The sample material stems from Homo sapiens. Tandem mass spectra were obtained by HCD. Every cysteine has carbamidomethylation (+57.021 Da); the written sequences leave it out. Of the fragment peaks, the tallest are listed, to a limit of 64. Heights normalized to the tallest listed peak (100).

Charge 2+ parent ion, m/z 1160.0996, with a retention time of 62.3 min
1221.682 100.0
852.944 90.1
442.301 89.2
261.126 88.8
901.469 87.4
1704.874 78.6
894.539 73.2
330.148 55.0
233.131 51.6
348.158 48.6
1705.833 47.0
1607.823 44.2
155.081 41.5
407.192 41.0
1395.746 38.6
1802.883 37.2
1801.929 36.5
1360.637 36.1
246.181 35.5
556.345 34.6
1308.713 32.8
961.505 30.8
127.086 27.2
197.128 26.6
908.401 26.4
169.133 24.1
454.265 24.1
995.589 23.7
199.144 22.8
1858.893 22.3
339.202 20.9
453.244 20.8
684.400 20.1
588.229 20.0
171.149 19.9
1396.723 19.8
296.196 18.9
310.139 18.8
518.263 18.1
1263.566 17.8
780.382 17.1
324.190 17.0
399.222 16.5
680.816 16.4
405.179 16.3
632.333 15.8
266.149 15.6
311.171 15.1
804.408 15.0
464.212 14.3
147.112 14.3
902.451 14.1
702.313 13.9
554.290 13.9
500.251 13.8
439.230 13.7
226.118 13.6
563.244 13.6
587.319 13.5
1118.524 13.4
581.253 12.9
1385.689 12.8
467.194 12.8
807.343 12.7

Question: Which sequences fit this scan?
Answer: {"M[+15.9949]LSLGPPPDSSPETPIQNPVVK": "near certain, 99%"}

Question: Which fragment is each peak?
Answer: 127.086 -> int. GP-CO, 147.112 -> y(1), 155.081 -> int. GP, 171.149 -> int. VV-CO, 197.128 -> b(2)-CH4SO, 199.144 -> int. VV, 233.131 -> a(2), 246.181 -> y(2), 261.126 -> b(2), 296.196 -> int. PVV, 310.139 -> int. PPD, 311.171 -> int. NPV, 330.148 -> b(3)-H2O, 339.202 -> int. PIQ, 348.158 -> b(3), 407.192 -> int. PPPD, 439.230 -> int. QNPV, 442.301 -> y(4), 453.244 -> int. PIQN, 454.265 -> b(5)-CH4SO, 500.251 -> b(5)-H2O, 518.263 -> b(5), 556.345 -> y(5), 581.253 -> int. PPPDSS, 684.400 -> y(6), 852.944 -> y(16)^2, 894.539 -> y(8), 901.469 -> y(17)^2, 995.589 -> y(9), 1221.682 -> y(11), 1308.713 -> y(12), 1395.746 -> y(13), 1607.823 -> y(15), 1704.874 -> y(16), 1801.929 -> y(17)